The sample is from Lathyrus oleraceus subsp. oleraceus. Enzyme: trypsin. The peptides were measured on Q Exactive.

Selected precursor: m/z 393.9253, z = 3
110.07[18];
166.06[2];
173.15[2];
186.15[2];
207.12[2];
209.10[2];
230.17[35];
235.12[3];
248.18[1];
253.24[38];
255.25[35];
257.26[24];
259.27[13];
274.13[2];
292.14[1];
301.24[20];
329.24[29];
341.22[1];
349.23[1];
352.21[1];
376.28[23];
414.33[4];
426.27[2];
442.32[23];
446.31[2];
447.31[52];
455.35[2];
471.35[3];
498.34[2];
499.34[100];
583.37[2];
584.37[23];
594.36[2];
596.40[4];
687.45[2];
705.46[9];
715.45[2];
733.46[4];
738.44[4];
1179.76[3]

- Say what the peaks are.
  376.28: y1; 447.31: y2; 584.37: y3; 341.22: y4(2+); 738.44: y5; 426.27: y6(2+); 329.24: b1; 442.32: b2; 499.34: b3; 596.40: b4; 733.46: b5; 715.45: b5-H2O; 301.24: a1; 414.33: a2; 471.35: a3; 705.46: a5; 1179.76: precursor; 207.12: int. PH-CO; 209.10: int. HA; 235.12: int. PH; 292.14: int. GPH; 110.07: imm H; 230.17: whole tag

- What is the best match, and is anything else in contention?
  * [+229.1629]-VLGPHAK[+229.1629], probability 99%

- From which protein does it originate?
  Pyruvate kinase (KIW84_011328, A0A9D4YNY4, Pisum sativum), residues 227 to 233.